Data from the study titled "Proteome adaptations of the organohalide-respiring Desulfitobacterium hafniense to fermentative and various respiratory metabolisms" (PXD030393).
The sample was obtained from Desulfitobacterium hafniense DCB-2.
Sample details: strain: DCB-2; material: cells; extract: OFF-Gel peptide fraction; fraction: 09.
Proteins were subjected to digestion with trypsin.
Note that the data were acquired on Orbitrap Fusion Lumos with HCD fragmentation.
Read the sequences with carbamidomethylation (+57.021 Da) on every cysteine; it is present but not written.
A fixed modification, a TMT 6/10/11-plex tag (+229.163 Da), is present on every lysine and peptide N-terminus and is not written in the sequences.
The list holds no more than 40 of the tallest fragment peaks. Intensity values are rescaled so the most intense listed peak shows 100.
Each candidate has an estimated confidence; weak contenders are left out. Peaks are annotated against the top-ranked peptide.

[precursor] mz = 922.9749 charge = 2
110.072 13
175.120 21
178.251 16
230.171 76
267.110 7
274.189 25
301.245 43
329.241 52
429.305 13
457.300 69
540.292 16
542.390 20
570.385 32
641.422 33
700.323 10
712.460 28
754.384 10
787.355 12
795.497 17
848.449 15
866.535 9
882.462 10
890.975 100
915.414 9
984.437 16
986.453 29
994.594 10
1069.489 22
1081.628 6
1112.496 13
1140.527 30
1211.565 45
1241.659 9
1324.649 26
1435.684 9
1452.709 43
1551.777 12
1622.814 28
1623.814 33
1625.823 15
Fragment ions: 110.072 H immonium, 175.120 y1, 230.171 intact tag, 267.110 int HE, 274.189 y2, 301.245 a1, 329.241 b1, 429.305 a2, 457.300 b2, 540.292 y4, 542.390 a3, 570.385 b3, 641.422 b4, 700.323 y5, 712.460 b5, 787.355 y6, 795.497 b6-CH4SO, 866.535 b7-CH4SO, 890.975 p-CH4SO++, 915.414 y7, 986.453 y8, 994.594 b8-CH4SO, 1069.489 y9-CH4SO, 1081.628 b9-CH4SO, 1140.527 y10-CH4SO, 1211.565 y11-CH4SO, 1241.659 b10-CH4SO, 1324.649 y12-CH4SO, 1452.709 y13-CH4SO
Top candidate: VQLAAM(+15.99)AQSCHEVR
Probability: 0.99
Lower-ranked matches: none close
Formula: C73[13C]4H130N23[15N]O24S2
Mass error: +6.3 ppm
Explained intensity: 82%
Protein's organism: Desulfitobacterium hafniense
Order taken from the database: H11-E12